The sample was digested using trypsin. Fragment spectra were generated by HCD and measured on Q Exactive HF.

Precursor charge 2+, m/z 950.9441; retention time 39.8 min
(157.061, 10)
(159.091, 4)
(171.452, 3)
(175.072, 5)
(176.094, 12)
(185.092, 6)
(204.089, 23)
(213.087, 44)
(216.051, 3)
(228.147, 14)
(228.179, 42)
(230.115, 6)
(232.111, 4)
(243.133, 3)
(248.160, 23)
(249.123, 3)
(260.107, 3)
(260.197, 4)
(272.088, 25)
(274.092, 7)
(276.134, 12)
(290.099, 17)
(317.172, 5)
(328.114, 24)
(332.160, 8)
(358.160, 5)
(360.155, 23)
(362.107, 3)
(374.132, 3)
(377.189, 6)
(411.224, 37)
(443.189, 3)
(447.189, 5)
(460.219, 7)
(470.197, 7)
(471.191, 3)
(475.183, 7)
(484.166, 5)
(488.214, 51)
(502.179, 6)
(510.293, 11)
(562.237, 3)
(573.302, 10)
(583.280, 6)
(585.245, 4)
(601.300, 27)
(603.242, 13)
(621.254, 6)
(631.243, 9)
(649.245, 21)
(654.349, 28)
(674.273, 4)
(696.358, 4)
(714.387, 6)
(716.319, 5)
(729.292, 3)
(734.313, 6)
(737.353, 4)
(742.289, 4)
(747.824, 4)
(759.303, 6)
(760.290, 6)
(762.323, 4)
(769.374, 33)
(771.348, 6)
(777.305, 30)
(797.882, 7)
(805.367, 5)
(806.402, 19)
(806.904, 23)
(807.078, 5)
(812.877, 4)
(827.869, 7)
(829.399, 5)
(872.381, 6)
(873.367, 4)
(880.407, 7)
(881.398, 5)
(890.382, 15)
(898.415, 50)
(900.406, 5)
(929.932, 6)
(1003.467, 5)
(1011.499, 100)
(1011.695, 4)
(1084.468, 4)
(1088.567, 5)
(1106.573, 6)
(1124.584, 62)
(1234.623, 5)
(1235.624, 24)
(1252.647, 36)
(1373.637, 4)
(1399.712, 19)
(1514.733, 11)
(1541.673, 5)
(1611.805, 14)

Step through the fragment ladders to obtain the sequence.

The precursor, m/z 950.9441 with charge state 2+, has neutral mass 1899.874 Da.

Take water plus a proton (19.018) as the start and read the y series from the C-terminus:
y2 248.160: +229.142 = a gap (could be K + T, in either order)
y3 411.224: +163.064 = Y
y4 510.293: +99.069 = V
y6 654.349: +144.056 = a gap (could be G + S, in either order)
y7 769.374: +115.025 = D
y8 898.415: +129.041 = E
y9 1011.499: +113.084 = L/I
y10 1124.584: +113.085 = L/I
y11 1252.647: +128.063 = Q
y12 1399.712: +147.065 = F
y13 1514.733: +115.021 = D
y14 1611.805: +97.072 = P
How far from the last y ion to MH+? 289.08 = a gap (could be C(+57.02) + E, in either order)

b ions in order from the N-terminus, measured from a proton (1.007):
b2 175.072: +174.065 = a gap consistent with S + S
b3 290.099: +115.027 = D
b5 502.179: +212.080 = a gap (could be D + P, in either order)
b6 649.245: +147.066 = F
b7 777.305: +128.060 = Q
b8 890.382: +113.077 = L/I
b9 1003.467: +113.085 = L/I

What the steps support is <gap 174.065>DPDFQLLED<gap 144.056>VY<gap 229.142>; they leave the rest open. Any L could be I.

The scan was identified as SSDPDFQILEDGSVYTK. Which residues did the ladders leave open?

SS accounts for the 174.065 gap (calc. 174.064).
GS accounts for the 144.056 gap (calc. 144.053).
TK accounts for the 229.142 gap (calc. 229.143).
Total: 1899.874 Da calculated, 1899.874 Da from the precursor.

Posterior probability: 99%
Ion assignments:
b2-H2O: 157.061
b2: 175.072
int. DP-CO: 185.092
int. DP: 213.087
int. LE: 243.133
y2: 248.160
b3-H2O: 272.088
int. FQ: 276.134
b3: 290.099
int. DPD: 328.114
int. LED: 358.160
int. PDF: 360.155
y3: 411.224
int. DPDF: 475.183
b5-H2O: 484.166
int. PDFQ: 488.214
b5: 502.179
y4: 510.293
int. PDFQI: 601.300
a6: 621.254
b6-H2O: 631.243
b6: 649.245
y6: 654.349
int. PDFQIL: 714.387
b7-H2O: 759.303
y7: 769.374
b7: 777.305
y14-NH3++: 797.882
y14++: 806.402
y14++ iso1: 806.904
b8-H2O: 872.381
b8-NH3: 873.367
y8-H2O: 880.407
y8-NH3: 881.398
b8: 890.382
y8: 898.415
b9: 1003.467
y9: 1011.499
y10-H2O: 1106.573
y10: 1124.584
y11-H2O: 1234.623
y11-NH3: 1235.624
y11: 1252.647
y12: 1399.712
y13: 1514.733
y14: 1611.805